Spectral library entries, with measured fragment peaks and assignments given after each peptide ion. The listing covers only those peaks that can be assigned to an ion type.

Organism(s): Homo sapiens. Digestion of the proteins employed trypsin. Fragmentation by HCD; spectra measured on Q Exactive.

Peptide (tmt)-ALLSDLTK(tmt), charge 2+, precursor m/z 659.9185
201.124,34 [int LS]
229.118,44 [int DL]
230.170,999 [tag ion]
273.212,200 [a1]
301.207,476 [b1]
376.276,469 [y1]
386.296,112 [a2]
414.291,414 [b2]
477.324,171 [y2]
499.380,41 [a3]
527.376,214 [b3]
590.408,364 [y3]
614.408,90 [b4]
650.916,39 [precursor-H2O^2+]
705.435,102 [y4]
729.435,473 [b5]
792.467,240 [y5]
842.519,110 [b6]
905.551,135 [y6]
943.568,71 [b7]
1018.635,122 [y7]
Match confidence: firm, 99%